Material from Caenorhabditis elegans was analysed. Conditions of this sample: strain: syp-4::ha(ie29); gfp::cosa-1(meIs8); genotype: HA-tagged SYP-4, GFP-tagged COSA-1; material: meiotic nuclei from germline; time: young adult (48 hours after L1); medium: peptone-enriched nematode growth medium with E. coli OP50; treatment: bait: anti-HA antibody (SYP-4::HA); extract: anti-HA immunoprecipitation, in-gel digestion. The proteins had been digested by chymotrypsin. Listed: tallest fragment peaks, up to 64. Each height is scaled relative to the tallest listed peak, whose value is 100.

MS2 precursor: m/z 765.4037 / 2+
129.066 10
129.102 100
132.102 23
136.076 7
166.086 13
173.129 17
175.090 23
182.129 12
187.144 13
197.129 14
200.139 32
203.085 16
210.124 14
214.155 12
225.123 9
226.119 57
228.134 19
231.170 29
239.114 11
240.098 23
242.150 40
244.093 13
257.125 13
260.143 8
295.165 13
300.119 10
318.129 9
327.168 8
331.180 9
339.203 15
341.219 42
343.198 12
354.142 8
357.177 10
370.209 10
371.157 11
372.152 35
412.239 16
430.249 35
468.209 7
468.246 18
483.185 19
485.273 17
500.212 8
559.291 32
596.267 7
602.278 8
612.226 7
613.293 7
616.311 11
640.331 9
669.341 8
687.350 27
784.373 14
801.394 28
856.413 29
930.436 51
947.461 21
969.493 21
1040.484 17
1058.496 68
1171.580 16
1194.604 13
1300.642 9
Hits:
#1 AMKVEGANEQIQVL (confidence 0.99)
Mods: none
Calculated monoisotopic mass: 1528.7919 Da
Residues the ladder does not order: A1-M2
Interpreted peaks:
129.066 10 ?
129.102 100 ?
132.102 23 y1
136.076 7 ?
166.086 13 ?
173.129 17 ?
175.090 23 a2
182.129 12 ?
187.144 13 ?
197.129 14 ?
200.139 32 ?
203.085 16 b2
210.124 14 ?
214.155 12 ?
225.123 9 ?
226.119 57 ?
228.134 19 ?
231.170 29 y2
239.114 11 ?
240.098 23 ?
242.150 40 ?
244.093 13 ?
257.125 13 ?
260.143 8 ?
295.165 13 ?
300.119 10 ?
318.129 9 ?
327.168 8 ?
331.180 9 b3
339.203 15 ?
341.219 42 y3-H2O
343.198 12 ?
354.142 8 NEQ-H2O internal
357.177 10 VEGA internal
370.209 10 QIQ internal
371.157 11 ?
372.152 35 NEQ internal
412.239 16 b4-H2O
430.249 35 b4
468.209 7 ?
468.246 18 ?
483.185 19 ?
485.273 17 ?
500.212 8 ?
559.291 32 b5
596.267 7 ?
602.278 8 ?
612.226 7 ?
613.293 7 ?
616.311 11 b6
640.331 9 ?
669.341 8 b7-H2O
687.350 27 b7
784.373 14 b8-NH3
801.394 28 b8
856.413 29 ?
930.436 51 b9
947.461 21 ?
969.493 21 ?
1040.484 17 b10-H2O
1058.496 68 b10
1171.580 16 b11
1194.604 13 ?
1300.642 9 ?